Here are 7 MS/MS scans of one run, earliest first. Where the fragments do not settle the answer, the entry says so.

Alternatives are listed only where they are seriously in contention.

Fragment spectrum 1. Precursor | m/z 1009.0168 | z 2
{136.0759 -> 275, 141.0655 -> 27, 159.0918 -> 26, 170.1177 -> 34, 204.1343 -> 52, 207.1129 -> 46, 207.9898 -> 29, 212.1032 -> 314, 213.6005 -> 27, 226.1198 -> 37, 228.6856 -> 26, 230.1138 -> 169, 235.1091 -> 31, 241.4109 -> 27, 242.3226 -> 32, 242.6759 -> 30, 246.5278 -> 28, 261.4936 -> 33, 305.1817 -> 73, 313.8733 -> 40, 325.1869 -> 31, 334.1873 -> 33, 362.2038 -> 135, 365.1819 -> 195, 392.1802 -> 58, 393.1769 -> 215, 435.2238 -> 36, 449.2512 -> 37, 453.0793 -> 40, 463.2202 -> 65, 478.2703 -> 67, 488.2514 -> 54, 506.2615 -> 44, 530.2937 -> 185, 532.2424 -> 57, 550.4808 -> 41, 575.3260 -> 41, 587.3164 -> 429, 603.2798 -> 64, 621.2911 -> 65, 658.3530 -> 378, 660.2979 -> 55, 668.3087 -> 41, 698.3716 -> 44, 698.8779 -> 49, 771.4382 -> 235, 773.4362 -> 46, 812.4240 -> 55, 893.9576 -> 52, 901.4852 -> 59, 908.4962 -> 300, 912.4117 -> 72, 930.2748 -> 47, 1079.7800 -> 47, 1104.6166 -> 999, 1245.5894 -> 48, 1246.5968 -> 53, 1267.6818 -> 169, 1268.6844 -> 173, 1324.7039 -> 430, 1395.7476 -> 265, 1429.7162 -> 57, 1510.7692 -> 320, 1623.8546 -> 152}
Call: ASAYLDAGYPVHLAGPAGTGK isolated at M+1 (near certain)
Mods: none | Explained intensity: 88%
Interpreted peaks: 204.1343 = y2 +GK; 305.1817 = y3 +T; 362.2038 = y4 +G; 530.2937 = y6 +PA; 587.3164 = y7 +G; 658.3530 = y8 +A; 771.4382 = y9 +L; 908.4962 = y10 +H; 1104.6166 = y12 +PV; 1267.6818 = y13 +Y; 1324.7039 = y14 +G; 1395.7476 = y15 +A; 698.3716 = y15^2; 1510.7692 = y16 +D; 1623.8546 = y17 +L; 812.4240 = y17^2; 893.9576 = y18^2 +Y; 230.1138 = b3 +ASA; 393.1769 = b4 +Y; 506.2615 = b5 +L; 621.2911 = b6 +D; 912.4117 = b9 +AGY; 1245.5894 = b12 +PVH; 1429.7162 = b14 +LA; 141.0655 = b2-H2O; 212.1032 = b3-H2O; 488.2514 = b5-H2O; 603.2798 = b6-H2O; 365.1819 = a4; 478.2703 = a5; 207.1129 = int(AY-CO); 226.1198 = int(AGP); 235.1091 = int(AY); 334.1873 = int(PVH); 392.1802 = int(YLD); 435.2238 = int(SAYL); 463.2202 = int(AYLD); 136.0759 = Imm-Y; 698.8779 = y15^2 13C; 1246.5968 = b12 13C; 1268.6844 = y13 13C

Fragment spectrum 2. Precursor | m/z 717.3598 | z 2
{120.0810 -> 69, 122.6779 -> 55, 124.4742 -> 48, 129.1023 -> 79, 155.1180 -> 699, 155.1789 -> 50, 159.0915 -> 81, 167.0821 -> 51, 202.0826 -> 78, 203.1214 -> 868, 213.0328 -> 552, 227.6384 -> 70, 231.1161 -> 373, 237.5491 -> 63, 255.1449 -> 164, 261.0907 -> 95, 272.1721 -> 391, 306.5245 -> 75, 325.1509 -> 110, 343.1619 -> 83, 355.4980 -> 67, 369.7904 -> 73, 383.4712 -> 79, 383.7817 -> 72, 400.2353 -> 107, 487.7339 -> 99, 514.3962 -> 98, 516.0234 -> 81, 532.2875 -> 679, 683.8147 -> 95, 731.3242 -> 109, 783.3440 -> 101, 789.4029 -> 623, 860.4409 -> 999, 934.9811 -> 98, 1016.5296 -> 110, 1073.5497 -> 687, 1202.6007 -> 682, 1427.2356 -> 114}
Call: VMEGGVAAWPYPR isolated at M+1 (near certain)
Mods: none | Explained intensity: 65% | Protein: Pyridine nucleotide-disulfide oxidoreductase (THSYN_19115, A0A2K8UCQ2) | Location: 553-565 | Protein's organism: Candidatus Thiodictyon
Interpreted peaks: 272.1721 = y2 +PR; 532.2875 = y4 +PY; 789.4029 = y6 +AW; 860.4409 = y7 +A; 1016.5296 = y9 +GV; 1073.5497 = y10 +G; 1202.6007 = y11 +E; 231.1161 = b2 +VM; 255.1449 = y2-NH3; 203.1214 = a2; 261.0907 = int(ME); 343.1619 = int(EGGV); 159.0915 = Imm-W

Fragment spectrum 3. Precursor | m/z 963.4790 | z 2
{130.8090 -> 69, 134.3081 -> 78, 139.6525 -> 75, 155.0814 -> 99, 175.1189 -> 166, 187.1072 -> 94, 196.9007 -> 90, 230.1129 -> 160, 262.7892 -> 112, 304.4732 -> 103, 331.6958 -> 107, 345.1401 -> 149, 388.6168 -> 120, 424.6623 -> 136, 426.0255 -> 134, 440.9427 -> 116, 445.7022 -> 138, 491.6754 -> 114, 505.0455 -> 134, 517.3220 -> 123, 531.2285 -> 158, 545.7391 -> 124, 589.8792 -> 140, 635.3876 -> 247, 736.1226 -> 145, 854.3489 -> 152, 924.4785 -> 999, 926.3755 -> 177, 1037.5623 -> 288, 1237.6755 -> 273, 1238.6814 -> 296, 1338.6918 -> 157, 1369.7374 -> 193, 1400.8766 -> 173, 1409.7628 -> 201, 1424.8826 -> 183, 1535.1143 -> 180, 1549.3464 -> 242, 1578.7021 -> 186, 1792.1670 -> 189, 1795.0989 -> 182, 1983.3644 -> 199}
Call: TQDENTSLISSDAYLIR (very likely)
Mods: none | Precursor mass error: +2.9 ppm | Explained intensity: 35% | Protein: CARDB domain-containing protein (THSYN_09635, A0A2K8UGR2) | Location: 499-515 | Protein's organism: Candidatus Thiodictyon
Interpreted peaks: 175.1189 = y1 +R; 635.3876 = y5; 924.4785 = y8 +SSD; 1037.5623 = y9 +I; 1237.6755 = y11 +SL; 230.1129 = b2 +TQ; 345.1401 = b3 +D; 1238.6814 = y11 13C

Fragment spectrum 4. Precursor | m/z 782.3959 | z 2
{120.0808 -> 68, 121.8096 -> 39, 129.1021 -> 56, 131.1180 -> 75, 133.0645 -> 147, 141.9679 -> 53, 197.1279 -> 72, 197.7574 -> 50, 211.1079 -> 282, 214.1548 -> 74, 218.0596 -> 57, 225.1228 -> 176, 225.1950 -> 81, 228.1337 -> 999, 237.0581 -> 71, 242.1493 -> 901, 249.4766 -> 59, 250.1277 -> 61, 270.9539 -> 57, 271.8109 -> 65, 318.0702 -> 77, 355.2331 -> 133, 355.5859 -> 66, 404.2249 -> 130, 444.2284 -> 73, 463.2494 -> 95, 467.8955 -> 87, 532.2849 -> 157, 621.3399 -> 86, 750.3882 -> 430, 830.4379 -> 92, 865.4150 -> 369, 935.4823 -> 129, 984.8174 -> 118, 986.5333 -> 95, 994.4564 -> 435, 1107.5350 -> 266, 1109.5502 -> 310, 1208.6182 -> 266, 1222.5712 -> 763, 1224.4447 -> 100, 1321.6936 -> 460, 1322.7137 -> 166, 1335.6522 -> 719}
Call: VQIDLEDAFQGATR isolated at M+1 (near certain)
Mods: none | Explained intensity: 62% | Protein: Cytochrome C biogenesis protein (THSYN_02380, A0A2K8U4F0) | Location: 136-149 | Protein's organism: Candidatus Thiodictyon
Interpreted peaks: 404.2249 = y4; 532.2849 = y5 +Q; 750.3882 = y7 +AF; 865.4150 = y8 +D; 994.4564 = y9 +E; 1107.5350 = y10 +L; 1222.5712 = y11 +D; 1335.6522 = y12 +I; 228.1337 = b2 +VQ; 211.1079 = b2-NH3; 214.1548 = int(QI-CO); 242.1493 = int(QI); 120.0808 = Imm-F

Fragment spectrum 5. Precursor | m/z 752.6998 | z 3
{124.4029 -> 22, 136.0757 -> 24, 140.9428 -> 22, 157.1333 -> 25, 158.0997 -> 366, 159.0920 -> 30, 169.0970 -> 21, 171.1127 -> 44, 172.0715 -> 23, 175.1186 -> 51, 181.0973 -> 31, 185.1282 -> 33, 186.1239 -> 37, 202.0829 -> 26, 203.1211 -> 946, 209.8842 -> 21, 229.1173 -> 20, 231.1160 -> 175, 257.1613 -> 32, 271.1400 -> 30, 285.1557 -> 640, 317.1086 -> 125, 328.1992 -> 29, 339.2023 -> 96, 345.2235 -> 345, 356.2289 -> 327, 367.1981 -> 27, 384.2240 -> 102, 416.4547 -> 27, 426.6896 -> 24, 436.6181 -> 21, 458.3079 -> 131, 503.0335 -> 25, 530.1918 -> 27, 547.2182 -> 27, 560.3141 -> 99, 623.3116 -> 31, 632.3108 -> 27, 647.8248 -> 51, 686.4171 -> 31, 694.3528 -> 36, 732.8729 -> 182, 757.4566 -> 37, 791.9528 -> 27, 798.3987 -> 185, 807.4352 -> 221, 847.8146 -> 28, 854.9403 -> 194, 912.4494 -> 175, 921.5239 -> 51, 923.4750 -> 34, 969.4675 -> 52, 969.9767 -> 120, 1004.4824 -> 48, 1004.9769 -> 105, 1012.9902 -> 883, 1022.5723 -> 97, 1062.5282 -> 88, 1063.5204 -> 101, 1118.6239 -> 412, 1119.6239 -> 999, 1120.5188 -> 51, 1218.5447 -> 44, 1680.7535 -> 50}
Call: MVSNDLMGITRDDLAYDLGR isolated at M+1 (near certain)
Mods: none | Explained intensity: 51% | Protein: Adenylyl-sulfate reductase subunit alpha (THSYN_16400, A0A2K8UBE1) | Location: 90-109 | Protein's organism: Candidatus Thiodictyon
Interpreted peaks: 175.1186 = y1 +R; 345.2235 = y3 +LG; 623.3116 = y5 +YD; 694.3528 = y6 +A; 807.4352 = y7 +L; 647.8248 = y11^2; 732.8729 = y13^2 +GI; 798.3987 = y14^2 +M; 854.9403 = y15^2 +L; 912.4494 = y16^2 +D; 969.4675 = y17^2 +N; 1012.9902 = y18^2 +S; 1062.5282 = y19^2 +V; 231.1160 = b2 +MV; 547.2182 = b5 +SND; 328.1992 = y3-NH3; 1004.4824 = y18-NH3^2; 530.1918 = b5-NH3; 203.1211 = a2; 157.1333 = int(LA-CO); 171.1127 = int(GI); 185.1282 = int(LA); 202.0829 = int(SN); 229.1173 = int(DL); 317.1086 = int(SND); 136.0757 = Imm-Y; 969.9767 = y17^2 13C; 1004.9769 = y18-NH3^2 13C

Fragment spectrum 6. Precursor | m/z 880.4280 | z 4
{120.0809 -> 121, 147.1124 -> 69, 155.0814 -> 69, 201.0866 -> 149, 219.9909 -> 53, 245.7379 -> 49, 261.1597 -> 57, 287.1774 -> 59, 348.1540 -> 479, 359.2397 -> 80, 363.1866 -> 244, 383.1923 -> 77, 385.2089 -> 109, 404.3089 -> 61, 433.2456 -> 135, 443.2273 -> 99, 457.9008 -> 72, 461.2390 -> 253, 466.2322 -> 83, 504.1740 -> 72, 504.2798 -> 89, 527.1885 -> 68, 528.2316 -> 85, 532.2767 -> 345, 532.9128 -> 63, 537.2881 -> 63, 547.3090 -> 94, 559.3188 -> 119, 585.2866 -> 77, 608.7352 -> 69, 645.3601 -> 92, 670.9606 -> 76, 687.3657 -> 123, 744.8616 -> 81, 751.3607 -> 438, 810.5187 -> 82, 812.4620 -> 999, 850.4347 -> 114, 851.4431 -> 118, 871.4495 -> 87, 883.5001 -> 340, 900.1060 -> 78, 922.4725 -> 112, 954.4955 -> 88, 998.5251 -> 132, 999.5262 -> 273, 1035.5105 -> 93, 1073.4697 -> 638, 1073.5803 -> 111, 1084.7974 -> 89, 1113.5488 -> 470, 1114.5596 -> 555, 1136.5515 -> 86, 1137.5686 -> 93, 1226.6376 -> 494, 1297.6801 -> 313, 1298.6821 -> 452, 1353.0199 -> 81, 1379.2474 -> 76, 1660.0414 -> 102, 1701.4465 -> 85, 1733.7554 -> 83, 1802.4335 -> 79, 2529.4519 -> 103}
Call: TPGHPEYGYAPGVETTTGPLGQGITNAVGM[Oxidation]ALSEK isolated at M+2 (likely) or TPGHPEYGYAPGVETTTGPLGQ[Deamidated]GITNAVGM[Oxidation]ALSEK isolated at M+1 (long shot)
Protein: Transketolase (THSYN_04815, A0A2K8U430) | Location: 97-131 | Protein's organism: Candidatus Thiodictyon
Interpreted peaks (first sequence): 147.1124 = y1 +K; 363.1866 = y3 +SE; 547.3090 = y5 +AL; 751.3607 = y7 +GM[Oxidation]; 850.4347 = y8 +V; 461.2390 = y9^2 +A; 1035.5105 = y10 +N; 1136.5515 = y11 +T; 851.4431 = y17^2; 1073.4697 = b10; 687.3657 = y7-CH4SO; 871.4495 = y18-NH3^2; 528.2316 = b10-H2O^2; 383.1923 = int(PGVE); 585.2866 = int(PGVETT)

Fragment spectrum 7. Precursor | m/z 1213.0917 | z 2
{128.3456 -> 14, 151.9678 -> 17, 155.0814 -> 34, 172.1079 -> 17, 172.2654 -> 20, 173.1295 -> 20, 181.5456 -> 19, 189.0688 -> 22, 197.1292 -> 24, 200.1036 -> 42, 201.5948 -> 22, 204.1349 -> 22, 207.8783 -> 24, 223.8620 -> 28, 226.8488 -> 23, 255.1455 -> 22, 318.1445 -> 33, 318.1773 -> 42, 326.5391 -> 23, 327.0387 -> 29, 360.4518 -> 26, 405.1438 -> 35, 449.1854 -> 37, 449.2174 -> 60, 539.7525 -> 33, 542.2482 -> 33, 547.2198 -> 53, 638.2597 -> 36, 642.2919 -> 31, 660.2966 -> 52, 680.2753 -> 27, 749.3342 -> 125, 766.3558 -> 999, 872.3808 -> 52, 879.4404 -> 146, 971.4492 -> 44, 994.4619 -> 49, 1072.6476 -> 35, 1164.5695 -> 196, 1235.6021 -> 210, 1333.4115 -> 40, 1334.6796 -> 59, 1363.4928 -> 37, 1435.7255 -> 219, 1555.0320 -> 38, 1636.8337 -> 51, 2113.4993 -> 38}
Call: AAGMTDIETVTVAGLDIPGYMNGK isolated at M+1 (near certain)
Mods: none | Explained intensity: 79% | Protein: Pyridine nucleotide-disulfide oxidoreductase (THSYN_19115, A0A2K8UCQ2) | Location: 363-386 | Protein's organism: Candidatus Thiodictyon
Interpreted peaks: 204.1349 = y2 +GK; 318.1773 = y3 +N; 449.2174 = y4 +M; 766.3558 = y7 +PGY; 879.4404 = y8 +I; 994.4619 = y9 +D; 1164.5695 = y11 +GL; 1235.6021 = y12 +A; 1334.6796 = y13 +V; 1435.7255 = y14 +T; 200.1036 = b3 +AAG; 547.2198 = b6 +MTD; 660.2966 = b7 +I; 749.3342 = y7-NH3; 642.2919 = b7-H2O; 872.3808 = b9-H2O; 971.4492 = b10-H2O; 172.1079 = a3; 155.0814 = int(PG); 189.0688 = int(GM); 318.1445 = int(PGY); 405.1438 = int(GMTD); 449.1854 = int(PGYM)

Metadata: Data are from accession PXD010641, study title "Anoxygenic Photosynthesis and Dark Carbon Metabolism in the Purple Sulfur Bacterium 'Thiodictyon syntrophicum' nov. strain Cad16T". The material is from Candidatus Thiodictyon syntrophicum str. Cad16. Proteolysis: trypsin. Acquisition: HCD on Q Exactive.